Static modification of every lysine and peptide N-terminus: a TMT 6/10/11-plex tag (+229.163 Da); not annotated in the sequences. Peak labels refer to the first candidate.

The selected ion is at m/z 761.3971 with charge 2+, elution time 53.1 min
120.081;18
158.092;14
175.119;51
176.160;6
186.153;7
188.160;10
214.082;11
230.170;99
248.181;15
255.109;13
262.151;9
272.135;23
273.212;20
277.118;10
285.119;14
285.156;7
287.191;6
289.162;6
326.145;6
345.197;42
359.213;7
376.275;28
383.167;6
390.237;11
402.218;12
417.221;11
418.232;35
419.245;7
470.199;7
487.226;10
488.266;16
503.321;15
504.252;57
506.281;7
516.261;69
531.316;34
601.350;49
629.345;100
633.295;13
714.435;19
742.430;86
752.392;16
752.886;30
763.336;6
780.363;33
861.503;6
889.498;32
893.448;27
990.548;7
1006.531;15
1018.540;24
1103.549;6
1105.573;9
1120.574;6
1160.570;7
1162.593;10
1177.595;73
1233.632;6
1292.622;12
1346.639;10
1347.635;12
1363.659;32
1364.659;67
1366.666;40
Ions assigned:
ion	m/z
immonium F	120.08
y1-17	158.09
y1	175.12
tag ion	230.17
y2-17	272.14
int FE	277.12
int GNL	285.16
y2	289.16
b1	345.20
b2	402.22
y4	417.22
y5-17	487.23
a3	488.27
y5	504.25
b3	516.26
a4	601.35
b4	629.35
y6	633.30
a5	714.44
b5	742.43
prec-18^2	752.39
prec-17^2	752.89
y7-17	763.34
y7	780.36
a6	861.50
b6	889.50
y8	893.45
a7	990.55
y9	1006.53
b7	1018.54
y10-17	1103.55
b8	1105.57
y10	1120.57
y11-17	1160.57
b9	1162.59
y11	1177.60
b10	1233.63
Top hit: DGNLIFESGANR 99%
PTMs: only the fixed ones
Error: +0.7 ppm
Share of listed intensity explained: 70%
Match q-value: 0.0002
Protein's organism: Drosophila melanogaster

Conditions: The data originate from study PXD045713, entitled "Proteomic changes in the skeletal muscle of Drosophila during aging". Sample source (organism): Drosophila melanogaster. Experimental condition: run type: fraction series; strain: w1118; material: thorax (skeletal muscle), male; mixed conditions: age 1 week and 8 weeks; fraction: 13. Enzyme: trypsin. Note that the data were acquired on Orbitrap Fusion with HCD fragmentation.